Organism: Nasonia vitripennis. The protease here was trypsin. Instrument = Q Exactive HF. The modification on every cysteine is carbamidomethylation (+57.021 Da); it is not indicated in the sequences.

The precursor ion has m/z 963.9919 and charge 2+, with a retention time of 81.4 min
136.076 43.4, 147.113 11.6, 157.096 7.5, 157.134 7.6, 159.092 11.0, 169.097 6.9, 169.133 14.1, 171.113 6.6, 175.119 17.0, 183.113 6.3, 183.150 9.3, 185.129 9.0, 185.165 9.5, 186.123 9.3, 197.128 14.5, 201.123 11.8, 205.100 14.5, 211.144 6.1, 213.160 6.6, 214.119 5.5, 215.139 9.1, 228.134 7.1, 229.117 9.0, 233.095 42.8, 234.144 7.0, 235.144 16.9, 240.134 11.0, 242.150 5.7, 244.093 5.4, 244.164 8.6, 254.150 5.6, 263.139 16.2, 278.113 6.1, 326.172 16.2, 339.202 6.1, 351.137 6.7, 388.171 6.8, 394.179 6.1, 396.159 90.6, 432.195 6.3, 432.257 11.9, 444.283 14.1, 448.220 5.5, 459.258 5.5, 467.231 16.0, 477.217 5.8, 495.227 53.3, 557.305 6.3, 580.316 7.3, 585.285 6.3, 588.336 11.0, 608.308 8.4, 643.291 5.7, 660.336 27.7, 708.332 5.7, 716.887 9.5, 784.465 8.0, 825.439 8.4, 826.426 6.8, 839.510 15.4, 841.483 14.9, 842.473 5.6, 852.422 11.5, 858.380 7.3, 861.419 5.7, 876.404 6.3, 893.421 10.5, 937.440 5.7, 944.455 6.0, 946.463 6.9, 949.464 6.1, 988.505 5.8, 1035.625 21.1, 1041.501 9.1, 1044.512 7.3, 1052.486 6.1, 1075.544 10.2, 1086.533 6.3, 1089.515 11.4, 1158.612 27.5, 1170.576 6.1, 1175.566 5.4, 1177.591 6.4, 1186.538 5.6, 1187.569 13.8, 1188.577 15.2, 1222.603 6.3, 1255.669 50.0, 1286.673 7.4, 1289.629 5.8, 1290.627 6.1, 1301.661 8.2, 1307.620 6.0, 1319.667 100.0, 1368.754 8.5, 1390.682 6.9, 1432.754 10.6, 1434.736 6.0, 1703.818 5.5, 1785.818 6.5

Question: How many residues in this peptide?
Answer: Peptide length = 18 residues.

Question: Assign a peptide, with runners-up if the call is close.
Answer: TMYVIPFSM[+15.9949]GPVGSPLSK (0.99)

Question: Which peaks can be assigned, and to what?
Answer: 136.076 Y immonium; 147.113 y1; 157.096 VG internal; 169.133 PV-CO internal; 183.113 LS-H2O internal; 183.150 IP-CO internal; 185.165 VI-CO internal; 197.128 PV internal; 201.123 LS internal; 205.100 a2; 211.144 IP internal; 213.160 VI internal; 233.095 b2; 234.144 y2; 235.144 YV-CO internal; 254.150 GPV internal; 263.139 YV internal; 394.179 MYV internal; 396.159 b3; 444.283 y4; 467.231 a4; 477.217 b4-H2O; 495.227 b4; 580.316 a5; 588.336 y6; 608.308 b5; 660.336 y13++; 716.887 y14++; 784.465 y8; 841.483 y9; 852.422 b7; 988.505 y10; 1075.544 y11; 1158.612 y12-CH4SO; 1222.603 y12; 1255.669 y13-CH4SO; 1301.661 y13-H2O; 1319.667 y13; 1368.754 y14-CH4SO; 1432.754 y14

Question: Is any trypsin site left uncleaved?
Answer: The peptide contains none.

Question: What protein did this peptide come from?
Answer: Phosphoenolpyruvate carboxykinase [GTP] (100115526, A0A7M7G288), residues 241 to 258.

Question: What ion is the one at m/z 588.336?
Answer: Ion: y6. m/z: 588.336. Corresponds to the last 6 residues (GSPLSK), charge 1+.

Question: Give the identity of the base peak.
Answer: m/z 1319.667 is due to y13, that is, the last 13 residues (PFSMGPVGSPLSK), charge 1+.